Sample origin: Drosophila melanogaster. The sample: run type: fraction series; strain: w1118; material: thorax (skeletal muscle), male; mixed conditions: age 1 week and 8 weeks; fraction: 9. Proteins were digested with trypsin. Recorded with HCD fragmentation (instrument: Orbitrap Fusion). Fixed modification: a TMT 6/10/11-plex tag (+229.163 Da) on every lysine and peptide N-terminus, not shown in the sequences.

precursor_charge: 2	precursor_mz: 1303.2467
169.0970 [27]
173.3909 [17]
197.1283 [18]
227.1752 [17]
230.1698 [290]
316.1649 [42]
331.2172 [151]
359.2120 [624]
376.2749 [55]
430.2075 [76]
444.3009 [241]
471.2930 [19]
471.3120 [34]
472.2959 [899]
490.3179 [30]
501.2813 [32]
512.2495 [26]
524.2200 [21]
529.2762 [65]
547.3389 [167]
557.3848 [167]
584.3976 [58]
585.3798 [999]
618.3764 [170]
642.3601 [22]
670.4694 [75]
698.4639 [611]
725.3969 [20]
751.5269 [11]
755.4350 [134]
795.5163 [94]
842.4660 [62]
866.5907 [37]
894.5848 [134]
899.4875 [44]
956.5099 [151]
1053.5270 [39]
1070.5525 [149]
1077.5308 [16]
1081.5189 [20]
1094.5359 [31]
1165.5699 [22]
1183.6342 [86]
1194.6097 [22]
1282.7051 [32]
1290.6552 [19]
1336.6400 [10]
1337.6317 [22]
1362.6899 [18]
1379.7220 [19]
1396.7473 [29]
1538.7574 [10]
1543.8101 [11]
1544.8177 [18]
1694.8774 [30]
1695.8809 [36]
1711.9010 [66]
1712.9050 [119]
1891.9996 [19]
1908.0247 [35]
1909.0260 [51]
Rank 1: EIILPVPAFNVINGGSHAGNK
Confidence: 99%
Monoisotopic mass: 2604.4794 Da | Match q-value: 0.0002 | Protein match: Enolase (Eno, P15007) | Protein positions: 209-229 | Species: Drosophila melanogaster | Measured neutral mass: 2604.479 Da
Ions assigned: 376.27 y1 | 490.32 y2 | 547.34 y3 | 618.38 y4 | 755.44 y5 | 842.47 y6 | 899.49 y7 | 956.51 y8 | 1070.55 y9 | 1183.63 y10 | 1282.71 y11 | 1396.75 y12 | 1543.81 y13 | 1711.90 y15 | 1908.02 y17 | 359.21 b1 | 472.30 b2 | 585.38 b3 | 698.46 b4 | 795.52 b5 | 894.58 b6 | 1053.53 y9-17 | 1379.72 y12-17 | 1694.88 y15-17 | 331.22 a1 | 444.30 a2 | 557.38 a3 | 670.47 a4 | 866.59 a6 | 169.10 internal-PA | 197.13 internal-PV | 227.18 internal-II | 316.16 internal-PAF | 430.21 internal-PAFN | 529.28 internal-PAFNV | 642.36 internal-PAFNVI | 230.17 intact tag | 1544.82 y13 M+1 | 1695.88 y15-17 M+1 | 1712.91 y15 M+1 | 1909.03 y17 M+1